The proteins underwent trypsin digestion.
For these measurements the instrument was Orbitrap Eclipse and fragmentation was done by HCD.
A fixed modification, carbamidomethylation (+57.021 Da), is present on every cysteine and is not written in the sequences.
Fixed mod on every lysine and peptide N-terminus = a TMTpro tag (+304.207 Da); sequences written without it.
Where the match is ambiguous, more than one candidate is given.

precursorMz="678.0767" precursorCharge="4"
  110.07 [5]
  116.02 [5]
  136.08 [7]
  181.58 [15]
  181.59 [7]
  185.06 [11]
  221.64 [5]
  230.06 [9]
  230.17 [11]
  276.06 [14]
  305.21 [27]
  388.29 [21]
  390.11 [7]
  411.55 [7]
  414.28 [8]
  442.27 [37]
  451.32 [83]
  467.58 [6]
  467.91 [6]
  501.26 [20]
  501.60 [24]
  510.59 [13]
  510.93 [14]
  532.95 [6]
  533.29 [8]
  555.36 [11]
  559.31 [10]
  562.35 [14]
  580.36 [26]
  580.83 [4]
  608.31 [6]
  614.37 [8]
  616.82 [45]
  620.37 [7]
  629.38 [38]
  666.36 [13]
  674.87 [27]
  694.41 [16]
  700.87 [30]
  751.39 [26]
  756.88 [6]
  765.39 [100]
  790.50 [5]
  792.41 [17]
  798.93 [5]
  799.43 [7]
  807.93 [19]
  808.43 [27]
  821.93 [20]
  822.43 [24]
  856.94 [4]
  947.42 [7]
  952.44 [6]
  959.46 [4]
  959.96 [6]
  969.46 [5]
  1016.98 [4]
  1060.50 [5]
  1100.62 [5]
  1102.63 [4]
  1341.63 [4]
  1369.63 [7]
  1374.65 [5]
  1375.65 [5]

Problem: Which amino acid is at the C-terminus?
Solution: K, that is, lysine.

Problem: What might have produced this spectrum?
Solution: HIYQRDDVS(ph)EICDNEK
How sure: 0.99
Runners-up: none found

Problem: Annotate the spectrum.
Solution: y1 at 451.32, y2 at 580.36, y3 at 694.41, y5 at 969.46, b1 at 442.27, b1 2+ at 221.64, b2 at 555.36, b6 2+ at 559.31, b7 2+ at 616.82, b7 3+ at 411.55, b8 2+ at 666.36, y2-H2O at 562.35, y4-NH3 at 792.41, y5-NH3 at 952.44, b7-NH3 2+ at 608.31, b9-H3PO4 2+ at 700.87, b10-H3PO4 2+ at 765.39, b11-H3PO4 2+ at 821.93, b13-H3PO4 2+ at 959.46, a1 at 414.28, int. CD at 276.06, int. CDN at 390.11, H immonium at 110.07, Y immonium at 136.08, intact tag at 305.21, b11-H3PO4 2+ M+1 at 822.43, b13-H3PO4 2+ M+1 at 959.96

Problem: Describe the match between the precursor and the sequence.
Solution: A theoretical m/z of 678.0763 puts the error at +0.5 ppm.

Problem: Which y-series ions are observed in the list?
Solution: y1, y2, y3 and y5.

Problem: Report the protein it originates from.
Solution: Ubiquitin-like protein, putative (PF3D7_0922100, Q8I2T2), residues 608 to 623.

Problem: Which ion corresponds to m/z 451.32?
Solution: m/z 451.32 is due to y1, that is, the last residue (K), charge 1+.